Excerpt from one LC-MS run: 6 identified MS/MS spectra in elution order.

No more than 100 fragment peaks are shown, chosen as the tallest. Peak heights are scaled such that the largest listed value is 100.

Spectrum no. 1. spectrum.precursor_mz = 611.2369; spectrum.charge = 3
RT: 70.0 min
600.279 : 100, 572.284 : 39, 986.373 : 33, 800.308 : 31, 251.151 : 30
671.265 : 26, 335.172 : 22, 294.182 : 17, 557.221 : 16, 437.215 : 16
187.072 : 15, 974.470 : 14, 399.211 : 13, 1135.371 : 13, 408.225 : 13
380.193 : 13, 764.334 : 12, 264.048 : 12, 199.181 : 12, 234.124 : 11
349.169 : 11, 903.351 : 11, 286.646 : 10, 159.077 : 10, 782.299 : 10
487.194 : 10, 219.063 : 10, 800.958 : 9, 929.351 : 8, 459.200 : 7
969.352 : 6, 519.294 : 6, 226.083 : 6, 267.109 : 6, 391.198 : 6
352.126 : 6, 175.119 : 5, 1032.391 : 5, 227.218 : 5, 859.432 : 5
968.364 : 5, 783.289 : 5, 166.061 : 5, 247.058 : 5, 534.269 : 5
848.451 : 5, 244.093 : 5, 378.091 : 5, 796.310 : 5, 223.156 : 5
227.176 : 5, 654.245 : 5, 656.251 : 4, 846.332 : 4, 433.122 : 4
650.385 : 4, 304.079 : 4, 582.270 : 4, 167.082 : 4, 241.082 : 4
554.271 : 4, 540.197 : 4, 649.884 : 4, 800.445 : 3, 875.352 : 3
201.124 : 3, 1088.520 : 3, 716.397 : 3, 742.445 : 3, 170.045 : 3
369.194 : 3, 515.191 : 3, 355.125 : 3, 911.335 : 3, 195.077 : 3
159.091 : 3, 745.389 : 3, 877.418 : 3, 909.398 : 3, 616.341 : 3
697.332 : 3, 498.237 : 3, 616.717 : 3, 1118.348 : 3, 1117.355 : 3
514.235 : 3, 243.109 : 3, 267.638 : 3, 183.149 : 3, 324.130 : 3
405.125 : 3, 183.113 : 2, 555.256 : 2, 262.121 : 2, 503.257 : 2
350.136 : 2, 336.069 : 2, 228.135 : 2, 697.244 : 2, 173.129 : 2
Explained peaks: 187.07 int. EG | 219.06 int. PC[+45.9877]-CO | 223.16 a2 | 226.08 int. EN-H2O | 234.12 int. NF-CO | 244.09 int. EN | 247.06 int. PC[+45.9877] | 251.15 b2 | 262.12 int. NF | 264.05 int. NC[+45.9877] | 267.11 int. HE | 294.18 y2 | 304.08 int. PC[+45.9877]G | 324.13 int. HEG | 336.07 int. C[+45.9877]GE | 349.17 b6^2 | 350.14 int. EGY | 378.09 int. NC[+45.9877]N | 380.19 b3 | 391.20 y3-NH3 | 408.23 y3 | 433.12 int. PC[+45.9877]GE | 437.22 b4 | 487.19 int. HEGY | 540.20 y4-NH3 | 557.22 y4 | 572.28 a5 | 582.27 b5-H2O | 600.28 b5 | 616.72 y10^2 | 654.25 y5-NH3 | 671.27 y5 | 697.33 b6 | 782.30 y6-H2O | 783.29 y6-NH3 | 800.31 y6 | 846.33 b7 | 875.35 a8 | 903.35 b8 | 911.34 y7-H2O | 929.35 y7 | 968.36 y8-H2O | 969.35 y8-NH3 | 986.37 y8 | 1032.39 b9 | 1117.36 y9-H2O | 1118.35 y9-NH3 | 1135.37 y9
Sequences that fit:
1. LHEGYPC[+45.9877]GEENC[+45.9877]NFK: probable
Likely interfering peptide: SAQQVDQLTNELQAER, charge 3, m/z 610.64; its peaks: 159.08 b2 | 175.12 y1 | 503.26 y4 | 616.34 y5 | 745.39 y6 | 859.43 y7

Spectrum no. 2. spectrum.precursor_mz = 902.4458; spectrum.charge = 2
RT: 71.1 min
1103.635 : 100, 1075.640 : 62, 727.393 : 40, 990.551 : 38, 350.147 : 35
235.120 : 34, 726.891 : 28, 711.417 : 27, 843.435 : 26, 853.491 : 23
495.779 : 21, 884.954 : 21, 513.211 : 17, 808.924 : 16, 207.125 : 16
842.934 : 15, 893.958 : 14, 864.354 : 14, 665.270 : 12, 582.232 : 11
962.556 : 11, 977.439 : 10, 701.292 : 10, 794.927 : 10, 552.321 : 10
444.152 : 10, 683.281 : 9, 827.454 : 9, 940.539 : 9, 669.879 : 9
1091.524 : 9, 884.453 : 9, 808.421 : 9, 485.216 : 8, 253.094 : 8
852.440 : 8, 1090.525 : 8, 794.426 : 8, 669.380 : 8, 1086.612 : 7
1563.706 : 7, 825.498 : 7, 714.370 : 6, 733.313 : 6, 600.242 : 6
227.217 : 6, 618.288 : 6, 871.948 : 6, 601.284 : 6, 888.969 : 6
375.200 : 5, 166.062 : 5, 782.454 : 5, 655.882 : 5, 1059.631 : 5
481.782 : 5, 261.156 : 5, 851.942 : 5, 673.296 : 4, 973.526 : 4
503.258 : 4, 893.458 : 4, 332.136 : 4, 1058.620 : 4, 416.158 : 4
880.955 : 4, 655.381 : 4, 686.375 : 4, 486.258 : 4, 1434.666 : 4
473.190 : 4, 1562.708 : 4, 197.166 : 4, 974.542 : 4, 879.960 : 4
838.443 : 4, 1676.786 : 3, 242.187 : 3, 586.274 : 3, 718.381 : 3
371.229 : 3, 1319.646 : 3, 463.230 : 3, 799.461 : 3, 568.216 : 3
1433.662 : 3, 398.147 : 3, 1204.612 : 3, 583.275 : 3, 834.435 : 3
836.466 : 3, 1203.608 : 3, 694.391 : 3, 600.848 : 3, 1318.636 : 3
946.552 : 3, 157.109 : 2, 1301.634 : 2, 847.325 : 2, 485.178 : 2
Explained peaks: 242.19 b2 | 261.16 y2 | 371.23 b3 | 375.20 y3 | 486.26 b4 | 503.26 y4 | 583.28 b5-H2O | 601.28 b5 | 618.29 y5 | 686.38 a6 | 714.37 b6 | 733.31 y6 | 799.46 a7 | 827.45 b7 | 847.33 y7-NH3 | 864.35 y7 | 940.54 b8 | 977.44 y8 | 1090.53 y9 | 1091.52 y9 isotope | 1203.61 y10 | 1204.61 y10 isotope | 1301.63 b11 | 1318.64 y11 | 1319.65 y11 isotope | 1433.66 y12 | 1434.67 y12 isotope | 1562.71 y13 | 1563.71 y13 isotope
Sequences that fit:
1. KLEDDILIMDDQNNK: probable
Chemical formula: C75H126N20O29S
Bond coverage: 12 of 14

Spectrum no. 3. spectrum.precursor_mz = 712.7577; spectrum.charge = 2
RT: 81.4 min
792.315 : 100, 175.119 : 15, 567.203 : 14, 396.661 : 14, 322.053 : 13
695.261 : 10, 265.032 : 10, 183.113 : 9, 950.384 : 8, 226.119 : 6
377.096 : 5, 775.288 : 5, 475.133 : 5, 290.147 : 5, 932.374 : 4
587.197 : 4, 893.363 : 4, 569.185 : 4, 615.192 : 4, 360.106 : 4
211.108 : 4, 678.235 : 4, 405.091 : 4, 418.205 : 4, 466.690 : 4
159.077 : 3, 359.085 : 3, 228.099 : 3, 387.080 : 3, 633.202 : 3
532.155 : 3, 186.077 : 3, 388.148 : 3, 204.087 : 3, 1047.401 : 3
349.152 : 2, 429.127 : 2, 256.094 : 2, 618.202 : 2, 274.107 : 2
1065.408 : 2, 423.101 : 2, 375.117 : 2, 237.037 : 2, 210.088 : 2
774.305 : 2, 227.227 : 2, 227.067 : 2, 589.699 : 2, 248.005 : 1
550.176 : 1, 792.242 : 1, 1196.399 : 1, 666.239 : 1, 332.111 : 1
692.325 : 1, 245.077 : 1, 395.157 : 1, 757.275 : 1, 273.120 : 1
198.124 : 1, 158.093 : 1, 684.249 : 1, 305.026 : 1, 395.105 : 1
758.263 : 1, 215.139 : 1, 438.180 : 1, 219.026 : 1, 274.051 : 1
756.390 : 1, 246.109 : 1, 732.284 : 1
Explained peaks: 158.09 y1-NH3 | 159.08 int. GT | 175.12 y1 | 183.11 a2 | 198.12 int. PQ-CO | 211.11 b2 | 226.12 int. PQ | 237.04 int. C[+45.9877]D-CO | 265.03 int. C[+45.9877]D | 273.12 y2-NH3 | 290.15 y2 | 322.05 int. C[+45.9877]DG | 332.11 a3 | 360.11 b3 | 375.12 int. PQC[+45.9877] | 388.15 y6-NH3^2 | 396.66 y6^2 | 418.21 y3 | 423.10 int. C[+45.9877]DGT | 438.18 y7-H2O^2 | 466.69 y8-H2O^2 | 475.13 b4 | 532.16 b5 | 550.18 y4-NH3 | 567.20 y4 | 615.19 b6-H2O | 618.20 int. PQC[+45.9877]QD | 633.20 b6 | 678.24 y5-NH3 | 695.26 y5 | 774.31 y6-H2O | 775.29 y6-NH3 | 792.32 y6 | 893.36 y7 | 932.37 y8-H2O | 950.38 y8 | 1047.40 y9-H2O | 1065.41 y9 | 1196.40 y10-H2O
Sequences that fit:
1. [-17.0265]-QVC[+45.9877]DGTPQC[+45.9877]QDR: probable

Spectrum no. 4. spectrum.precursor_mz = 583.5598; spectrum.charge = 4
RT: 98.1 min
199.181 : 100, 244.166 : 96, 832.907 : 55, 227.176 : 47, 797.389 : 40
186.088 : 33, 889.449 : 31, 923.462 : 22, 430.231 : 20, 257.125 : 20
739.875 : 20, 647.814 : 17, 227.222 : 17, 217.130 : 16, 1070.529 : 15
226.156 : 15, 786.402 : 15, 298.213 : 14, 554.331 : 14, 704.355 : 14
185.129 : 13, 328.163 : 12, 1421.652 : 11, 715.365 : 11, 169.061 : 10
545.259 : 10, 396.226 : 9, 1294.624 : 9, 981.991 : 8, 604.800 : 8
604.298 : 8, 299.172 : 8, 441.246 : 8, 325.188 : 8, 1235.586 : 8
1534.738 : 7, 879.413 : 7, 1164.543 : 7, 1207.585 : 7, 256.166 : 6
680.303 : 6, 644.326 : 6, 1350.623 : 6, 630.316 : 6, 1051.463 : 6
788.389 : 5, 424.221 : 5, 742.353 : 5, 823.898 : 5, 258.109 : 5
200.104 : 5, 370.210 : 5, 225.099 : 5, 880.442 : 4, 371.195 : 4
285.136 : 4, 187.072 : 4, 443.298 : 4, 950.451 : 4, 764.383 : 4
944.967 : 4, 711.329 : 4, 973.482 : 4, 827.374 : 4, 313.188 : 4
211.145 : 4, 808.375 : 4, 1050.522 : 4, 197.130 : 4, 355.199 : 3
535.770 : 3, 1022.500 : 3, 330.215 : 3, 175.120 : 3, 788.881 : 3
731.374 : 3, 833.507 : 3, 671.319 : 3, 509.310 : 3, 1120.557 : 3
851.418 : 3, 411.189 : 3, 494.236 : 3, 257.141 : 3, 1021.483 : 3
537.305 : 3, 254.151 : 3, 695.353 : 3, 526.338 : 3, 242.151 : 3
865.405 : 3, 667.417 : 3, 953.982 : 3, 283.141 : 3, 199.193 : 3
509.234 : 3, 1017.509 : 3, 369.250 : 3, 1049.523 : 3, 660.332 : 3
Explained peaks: 185.13 int. LA | 186.09 int. GQ | 187.07 int. AD | 199.18 a2 | 200.10 int. AAG | 225.10 int. SH | 226.16 y2-H2O | 227.18 b2 | 242.15 int. QL | 244.17 y2 | 256.17 int. LAA | 257.13 int. AGQ | 257.14 int. HF-CO | 258.11 int. ADA | 285.14 int. HF | 298.21 b3 | 299.17 int. GQL | 313.19 int. QLA | 328.16 int. AAGQ | 355.20 y3-H2O | 369.25 b4 | 370.21 int. AGQL | 371.20 int. LADA | 430.23 y4 | 526.34 a6 | 535.77 y10^2 | 537.31 b6-NH3 | 545.26 y5 | 554.33 b6 | 604.30 y11^2 | 604.80 y11^2 isotope | 644.33 y6 | 647.81 y12^2 | 667.42 b7 | 695.35 y13-H2O^2 | 704.36 y13^2 | 715.37 y7 | 739.88 y14^2 | 786.40 y8 | 788.39 y15-H2O^2 | 788.88 y15-NH3^2 | 797.39 y15^2 | 823.90 y16-H2O^2 | 832.91 y16^2 | 880.44 y17-H2O^2 | 889.45 y17^2 | 923.46 y9 | 944.97 y18-NH3^2 | 973.48 y19-NH3^2 | 981.99 y19^2 | 1017.51 y20^2 | 1070.53 y10 | 1207.59 y11 | 1294.62 y12
Sequences that fit:
1. LLAAGQLADALSHFHAAVDGEPK: confident
Chemical formula: C104H163N29O32
Bond coverage: 18 of 22

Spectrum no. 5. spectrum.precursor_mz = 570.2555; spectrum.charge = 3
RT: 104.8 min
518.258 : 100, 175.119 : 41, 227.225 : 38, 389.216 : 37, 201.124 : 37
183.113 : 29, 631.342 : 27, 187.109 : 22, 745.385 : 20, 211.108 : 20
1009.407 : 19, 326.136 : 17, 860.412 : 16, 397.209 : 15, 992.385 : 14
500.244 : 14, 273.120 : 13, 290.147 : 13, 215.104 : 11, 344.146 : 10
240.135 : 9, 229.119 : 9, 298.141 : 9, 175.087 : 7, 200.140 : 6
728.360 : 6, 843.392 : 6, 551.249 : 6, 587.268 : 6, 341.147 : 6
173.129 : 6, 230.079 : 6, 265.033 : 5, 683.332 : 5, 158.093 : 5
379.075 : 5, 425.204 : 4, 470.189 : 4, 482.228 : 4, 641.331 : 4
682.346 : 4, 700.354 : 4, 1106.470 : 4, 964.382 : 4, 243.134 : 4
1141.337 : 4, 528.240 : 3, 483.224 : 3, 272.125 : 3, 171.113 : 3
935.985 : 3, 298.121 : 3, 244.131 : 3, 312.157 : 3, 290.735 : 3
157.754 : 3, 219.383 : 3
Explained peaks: 158.09 y1-NH3 | 175.12 y1 | 187.11 int. VD-CO | 201.12 a2 | 211.11 b2-H2O | 215.10 int. VD | 229.12 b2 | 230.08 int. DN | 243.13 int. IE | 244.13 int. VGS | 265.03 int. C[+45.9877]D | 272.13 int. DVG | 273.12 y2-NH3 | 290.15 y2 | 326.14 b3-H2O | 344.15 b3 | 379.08 int. C[+45.9877]DN | 389.22 y3 | 425.20 b4-H2O | 482.23 b5-H2O | 500.24 y4-H2O | 518.26 y4 | 587.27 b6 | 631.34 y5 | 682.35 b7-H2O | 700.35 b7 | 728.36 y6-NH3 | 745.39 y6 | 843.39 y7-NH3 | 860.41 y7 | 964.38 b9 | 992.39 y8-NH3 | 1009.41 y8
Sequences that fit:
1. EVDVGSLC[+45.9877]DNIEVDR: probable

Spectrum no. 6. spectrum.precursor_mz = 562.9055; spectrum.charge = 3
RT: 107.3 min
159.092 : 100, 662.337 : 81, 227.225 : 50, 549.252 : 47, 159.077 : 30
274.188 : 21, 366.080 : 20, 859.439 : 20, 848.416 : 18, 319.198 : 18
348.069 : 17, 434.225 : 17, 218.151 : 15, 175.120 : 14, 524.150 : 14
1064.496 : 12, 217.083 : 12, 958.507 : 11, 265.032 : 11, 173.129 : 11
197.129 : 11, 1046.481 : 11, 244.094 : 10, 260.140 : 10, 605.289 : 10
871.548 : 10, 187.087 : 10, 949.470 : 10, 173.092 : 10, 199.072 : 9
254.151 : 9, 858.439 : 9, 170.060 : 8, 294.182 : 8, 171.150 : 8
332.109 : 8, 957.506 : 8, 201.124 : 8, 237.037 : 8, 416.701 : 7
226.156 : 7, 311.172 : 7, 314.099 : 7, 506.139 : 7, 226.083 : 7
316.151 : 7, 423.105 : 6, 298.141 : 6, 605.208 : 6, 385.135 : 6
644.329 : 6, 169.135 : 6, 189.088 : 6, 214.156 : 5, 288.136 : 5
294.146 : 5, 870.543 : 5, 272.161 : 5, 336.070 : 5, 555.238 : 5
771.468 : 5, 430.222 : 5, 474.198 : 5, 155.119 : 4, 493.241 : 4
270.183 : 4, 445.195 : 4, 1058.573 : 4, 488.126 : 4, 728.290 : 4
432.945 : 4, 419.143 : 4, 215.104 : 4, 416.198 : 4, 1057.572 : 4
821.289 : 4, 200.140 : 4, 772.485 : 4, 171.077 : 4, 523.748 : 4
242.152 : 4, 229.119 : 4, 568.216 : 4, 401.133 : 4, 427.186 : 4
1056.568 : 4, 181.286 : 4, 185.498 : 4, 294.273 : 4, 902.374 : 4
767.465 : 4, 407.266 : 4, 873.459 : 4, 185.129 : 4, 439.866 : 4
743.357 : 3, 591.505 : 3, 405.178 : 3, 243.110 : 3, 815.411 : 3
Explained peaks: 159.08 b2 | 159.09 imm W | 173.09 int. TA | 189.09 int. DT-CO | 199.07 int. DT-H2O | 200.14 y2-H2O | 201.12 y2-NH3 | 215.10 int. VD | 217.08 int. DT | 218.15 y2 | 229.12 int. LD | 237.04 int. C[+45.9877]D-CO | 260.14 int. TW-CO | 265.03 int. C[+45.9877]D | 288.14 int. TW | 298.14 int. DTV-H2O | 314.10 int. DDT-H2O | 316.15 int. DTV | 319.20 y3 | 332.11 int. DDT | 336.07 int. AC[+45.9877]D | 348.07 int. C[+45.9877]DT-H2O | 366.08 int. C[+45.9877]DT | 416.20 y7-NH3^2 | 423.11 b4 | 434.23 y4 | 445.20 int. LDDT | 506.14 b5-H2O | 523.75 y9-H2O^2 | 524.15 b5 | 549.25 y5 | 605.21 b6-H2O | 644.33 y6-H2O | 662.34 y6 | 821.29 b8-H2O | 848.42 y7 | 949.47 y8 | 1046.48 y9-H2O | 1064.50 y9
Sequences that fit:
1. SAC[+45.9877]DTVDTWLDDTAK: probable

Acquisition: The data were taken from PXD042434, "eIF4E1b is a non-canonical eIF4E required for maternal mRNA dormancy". Taxon: Danio rerio. Proteolysis was carried out with trypsin. The fragments were produced by HCD.